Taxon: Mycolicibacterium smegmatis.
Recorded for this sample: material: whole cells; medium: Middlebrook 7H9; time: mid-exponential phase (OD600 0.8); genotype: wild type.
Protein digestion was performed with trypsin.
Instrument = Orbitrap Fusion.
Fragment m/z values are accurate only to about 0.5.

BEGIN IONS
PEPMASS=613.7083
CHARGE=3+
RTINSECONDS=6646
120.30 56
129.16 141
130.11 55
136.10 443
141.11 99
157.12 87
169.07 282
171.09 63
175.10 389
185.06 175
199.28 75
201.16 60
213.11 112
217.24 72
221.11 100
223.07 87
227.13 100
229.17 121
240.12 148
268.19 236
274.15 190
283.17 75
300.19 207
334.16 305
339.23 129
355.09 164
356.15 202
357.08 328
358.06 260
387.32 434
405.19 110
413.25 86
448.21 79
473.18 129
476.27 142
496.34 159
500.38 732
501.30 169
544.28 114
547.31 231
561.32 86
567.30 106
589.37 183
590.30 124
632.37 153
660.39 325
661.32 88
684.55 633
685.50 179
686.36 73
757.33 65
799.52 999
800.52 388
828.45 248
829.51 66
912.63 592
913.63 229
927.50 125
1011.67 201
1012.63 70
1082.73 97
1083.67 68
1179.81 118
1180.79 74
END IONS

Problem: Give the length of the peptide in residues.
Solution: 18 residues.

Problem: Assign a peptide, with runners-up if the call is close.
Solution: LGYLAAAPAVIDALLLVR [firm, 99%]

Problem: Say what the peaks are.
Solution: 175.10: y1; 274.15: y2; 387.32: y3; 500.38: y4; 684.55: y6; 799.52: y7; 912.63: y8; 1011.67: y9; 1082.73: y10; 1179.81: y11; 171.09: b2; 334.16: b3; 589.37: b6; 660.39: b7; 757.33: b8; 828.45: b9; 927.50: b10; 157.12: y1-H2O; 561.32: a6; 632.37: a7; 136.10: imm. Y; 501.30: y4 13C; 661.32: b7 13C; 685.50: y6 13C; 800.52: y7 13C; 829.51: b9 13C; 913.63: y8 13C; 1012.63: y9 13C; 1083.67: y10 13C; 1180.79: y11 13C

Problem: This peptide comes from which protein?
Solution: Histidinol-phosphate aminotransferase (hisC, A0QX82), residues 240 to 257.